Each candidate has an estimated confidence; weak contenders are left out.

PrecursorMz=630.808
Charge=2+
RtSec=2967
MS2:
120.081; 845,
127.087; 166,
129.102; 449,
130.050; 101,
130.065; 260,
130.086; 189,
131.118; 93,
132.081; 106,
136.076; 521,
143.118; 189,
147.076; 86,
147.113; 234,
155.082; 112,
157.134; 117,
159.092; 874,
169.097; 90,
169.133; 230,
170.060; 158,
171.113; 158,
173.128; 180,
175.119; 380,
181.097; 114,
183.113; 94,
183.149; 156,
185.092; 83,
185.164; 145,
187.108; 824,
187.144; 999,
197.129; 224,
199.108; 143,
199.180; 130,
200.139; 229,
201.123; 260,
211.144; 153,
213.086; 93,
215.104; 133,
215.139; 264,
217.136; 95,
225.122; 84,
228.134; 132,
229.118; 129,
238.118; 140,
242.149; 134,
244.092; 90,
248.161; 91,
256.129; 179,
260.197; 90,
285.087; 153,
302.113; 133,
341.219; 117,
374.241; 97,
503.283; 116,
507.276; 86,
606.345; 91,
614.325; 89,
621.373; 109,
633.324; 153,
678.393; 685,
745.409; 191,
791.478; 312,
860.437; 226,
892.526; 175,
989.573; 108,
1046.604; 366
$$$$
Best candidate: DVWDIEENLK
Assignment confidence: confident, 98%
Lower-ranked matches: nothing close
Modified residues: none | Monoisotopic mass: 1259.6034 Da | Cleavages seen: 7 of 9 | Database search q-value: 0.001 | Residues the ladder does not order: D1-V2, I5-E6
Ion assignments: 129.102 -> y1-H2O, 130.086 -> y1-NH3, 147.113 -> y1, 159.092 -> W immonium, 187.108 -> a2, 215.104 -> b2, 260.197 -> y2, 374.241 -> y3, 503.283 -> y4, 745.409 -> y6, 860.437 -> y7

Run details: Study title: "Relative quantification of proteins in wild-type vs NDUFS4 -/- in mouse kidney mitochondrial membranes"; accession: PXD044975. Source species: Mus musculus. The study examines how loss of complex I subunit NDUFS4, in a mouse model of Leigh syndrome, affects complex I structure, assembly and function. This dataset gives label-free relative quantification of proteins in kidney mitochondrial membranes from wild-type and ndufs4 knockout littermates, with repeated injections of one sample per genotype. The digesting enzyme was trypsin. Note that the data were acquired on Q Exactive HF with HCD fragmentation.